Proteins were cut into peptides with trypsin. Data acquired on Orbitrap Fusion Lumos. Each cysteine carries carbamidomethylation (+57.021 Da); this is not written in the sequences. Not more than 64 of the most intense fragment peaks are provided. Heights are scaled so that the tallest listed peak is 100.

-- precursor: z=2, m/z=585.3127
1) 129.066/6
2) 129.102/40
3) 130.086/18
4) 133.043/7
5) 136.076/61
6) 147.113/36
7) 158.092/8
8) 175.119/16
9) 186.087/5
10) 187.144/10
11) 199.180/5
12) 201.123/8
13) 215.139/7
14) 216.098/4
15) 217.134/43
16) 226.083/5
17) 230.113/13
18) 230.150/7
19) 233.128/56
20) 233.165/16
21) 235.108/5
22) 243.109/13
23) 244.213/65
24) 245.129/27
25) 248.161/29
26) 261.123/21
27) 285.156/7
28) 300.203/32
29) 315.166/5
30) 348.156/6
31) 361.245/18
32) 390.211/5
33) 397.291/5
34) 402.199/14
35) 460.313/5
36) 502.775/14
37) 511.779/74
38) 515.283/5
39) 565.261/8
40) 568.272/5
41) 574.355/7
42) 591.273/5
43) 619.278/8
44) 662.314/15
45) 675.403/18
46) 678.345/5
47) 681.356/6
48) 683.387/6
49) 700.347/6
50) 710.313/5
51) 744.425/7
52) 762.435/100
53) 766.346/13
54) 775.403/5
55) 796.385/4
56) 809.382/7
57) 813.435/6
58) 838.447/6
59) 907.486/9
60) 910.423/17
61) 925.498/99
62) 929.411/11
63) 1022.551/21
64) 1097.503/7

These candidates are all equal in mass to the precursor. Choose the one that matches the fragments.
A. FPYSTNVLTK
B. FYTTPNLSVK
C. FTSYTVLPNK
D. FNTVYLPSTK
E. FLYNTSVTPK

A. b and y ions matched to peaks: 13 for A, 3 for B, 3 for C, 4 for D and 3 for E.

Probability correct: 0.99
Marked peaks: [(129.102, "y1-H2O"), (130.086, "y1-NH3"), (136.076, "immonium Y"), (147.113, "y1"), (187.144, "internal LT-CO"), (215.139, "internal LT"), (216.098, "internal TN"), (217.134, "a2"), (230.150, "y2-H2O"), (233.128, "internal PY-CO"), (245.129, "b2"), (248.161, "y2"), (261.123, "internal PY"), (315.166, "internal TNV"), (348.156, "internal PYS"), (361.245, "y3"), (402.199, "internal STNV"), (460.313, "y4"), (502.775, "y9-H2O++"), (511.779, "y9++"), (574.355, "y5"), (662.314, "internal PYSTNV"), (675.403, "y6"), (710.313, "b6"), (744.425, "y7-H2O"), (762.435, "y7"), (809.382, "b7"), (907.486, "y8-H2O"), (925.498, "y8"), (1022.551, "y9")]